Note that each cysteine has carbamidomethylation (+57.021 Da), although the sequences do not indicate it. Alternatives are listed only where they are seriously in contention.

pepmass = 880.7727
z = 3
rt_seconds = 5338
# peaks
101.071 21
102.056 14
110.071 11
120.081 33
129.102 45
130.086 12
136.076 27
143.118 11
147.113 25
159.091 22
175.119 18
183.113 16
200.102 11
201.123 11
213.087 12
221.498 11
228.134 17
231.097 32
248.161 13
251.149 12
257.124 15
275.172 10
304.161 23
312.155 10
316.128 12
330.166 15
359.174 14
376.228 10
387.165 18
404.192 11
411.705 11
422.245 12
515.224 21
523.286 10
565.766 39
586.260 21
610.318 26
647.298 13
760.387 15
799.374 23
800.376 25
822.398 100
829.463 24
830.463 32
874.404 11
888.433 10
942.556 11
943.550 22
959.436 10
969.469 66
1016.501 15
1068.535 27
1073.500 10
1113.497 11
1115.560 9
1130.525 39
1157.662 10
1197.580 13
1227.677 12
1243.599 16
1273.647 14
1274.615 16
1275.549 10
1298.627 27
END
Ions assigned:
147.113 y(1)
275.172 y(2)
422.245 y(3)
523.286 y(4)
610.318 y(5)
822.398 y(7)
411.705 y(7)(2+)
969.469 y(8)
1068.535 y(9)
1197.580 y(10)
1298.627 y(11)
874.404 b(8)
1073.500 b(10)
1130.525 b(11)
565.766 b(11)(2+)
1243.599 b(12)
129.102 y(1)-H2O
130.086 y(1)-NH3
1113.497 b(11)-NH3
183.113 internal VT-H2O
200.102 internal AQ
201.123 internal VT
213.087 internal PD
231.097 internal TE
257.124 internal AQG
312.155 internal VTE-H2O
330.166 internal VTE
101.071 immonium Q
102.056 immonium E
120.081 immonium F
Best candidate: [Carbamyl]-KLTAGEACAQGLVTEVFPDSTFQK
P(correct): 99%
PTMs: carbamylation on the N-terminus
Calculated monoisotopic mass: 2639.2901 Da
Matched intensity: 56%
Measured neutral mass: 2639.296 Da

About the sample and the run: Biological source: Homo sapiens. The sample: material: liver tissue; method: LC-MS/MS, Q Exactive HF. Peptides were generated by digestion with trypsin. Fragmentation mode: HCD.